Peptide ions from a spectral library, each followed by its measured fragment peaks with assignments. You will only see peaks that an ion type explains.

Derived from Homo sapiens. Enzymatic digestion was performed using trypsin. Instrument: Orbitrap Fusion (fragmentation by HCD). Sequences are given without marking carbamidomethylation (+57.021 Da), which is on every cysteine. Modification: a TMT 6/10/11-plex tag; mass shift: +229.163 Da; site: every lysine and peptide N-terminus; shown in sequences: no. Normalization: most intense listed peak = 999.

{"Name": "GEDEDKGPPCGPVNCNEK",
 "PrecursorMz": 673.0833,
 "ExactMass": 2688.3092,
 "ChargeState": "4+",
 "mass_to_charge": [133.043, 155.081, 169.133, 197.128, 230.170, 275.080, 311.170, 376.275, 412.165, 416.233, 487.308, 505.317, 531.259, 557.791, 566.796, 586.302, 595.306, 602.331, 619.360, 643.832, 660.302, 692.360, 762.367, 772.374, 775.329, 779.389, 792.372, 800.886, 849.412, 876.407, 893.433, 898.947, 955.968, 992.500, 1189.596],
 "height": [100, 173, 218, 39, 517, 82, 44, 396, 38, 46, 83, 253, 187, 113, 258, 348, 999, 59, 321, 292, 54, 57, 52, 274, 212, 247, 55, 715, 39, 137, 234, 55, 48, 47, 49],
 "assignment": ["immonium C(cam)", "GP internal", "PV-CO internal", "PV internal", "intact tag", "NC internal", "PVN internal", "y1", "GPPC internal", "b2", "y2-H2O", "y2", "b3", "b6-H2O++", "b6++", "b7-H2O++", "b7++", "y3-NH3", "y3", "b8++", "b4", "b9++", "y4-NH3", "b10++", "b5", "y4", "b11-NH3++", "b11++", "b12++", "y5-NH3", "y5", "b13++", "b14++", "y6", "b7"]}
Reliability: 0.99

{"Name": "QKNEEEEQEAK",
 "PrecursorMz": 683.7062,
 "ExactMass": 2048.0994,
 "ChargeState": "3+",
 "mass_to_charge": [230.170, 330.233, 358.232, 376.275, 415.268, 447.311, 479.789, 544.309, 558.348, 576.354, 608.830, 673.351, 677.702, 678.031, 687.379, 704.410, 737.380, 801.903, 833.453, 837.426, 846.444, 962.503, 1087.617, 1216.661, 1220.580, 1345.684],
 "height": [999, 125, 182, 426, 170, 585, 315, 411, 67, 392, 418, 279, 198, 380, 143, 260, 321, 248, 225, 96, 91, 165, 72, 69, 70, 88],
 "assignment": ["intact tag", "a1", "b1", "y1", "b3++", "y2", "b4++", "b5++", "y3-H2O", "y3", "b6++", "b7++", "parent-H2O+++", "parent-NH3+++", "y4-NH3", "y4", "b8++", "b9++", "y5", "b10++", "y10++", "y6", "b5", "b6", "y8", "b7"]}
Reliability: 0.99

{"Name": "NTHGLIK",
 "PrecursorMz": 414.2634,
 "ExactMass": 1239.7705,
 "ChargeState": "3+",
 "mass_to_charge": [230.170, 291.662, 320.173, 344.212, 376.275, 376.717, 417.264, 427.249, 445.259, 489.359, 582.319, 602.442, 639.337, 659.469, 752.419],
 "height": [999, 465, 543, 193, 757, 57, 171, 96, 393, 512, 76, 84, 110, 207, 40],
 "assignment": ["intact tag", "b3++", "b4++", "b1", "y1", "b5++", "a2", "b2-H2O", "b2", "y2", "b3", "y3", "b4", "y4", "b5"]}
Reliability: 0.99

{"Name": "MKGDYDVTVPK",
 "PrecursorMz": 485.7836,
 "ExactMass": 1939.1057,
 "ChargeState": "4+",
 "mass_to_charge": [136.075, 173.128, 183.113, 201.123, 230.169, 237.167, 359.736, 376.274, 445.761, 455.315, 473.327, 527.291, 572.396, 584.805, 634.338, 675.857, 684.868, 1168.602],
 "height": [45, 20, 16, 12, 155, 262, 17, 269, 339, 13, 750, 77, 22, 999, 128, 207, 52, 24],
 "assignment": ["immonium Y", "VT-CO internal", "VT-H2O internal", "VT internal", "intact tag", "y2++", "b2++", "y1", "b4++", "y2-H2O", "y2", "b5++", "y3", "b6++", "b7++", "b8-H2O++", "b8++", "b6"]}
Reliability: 0.99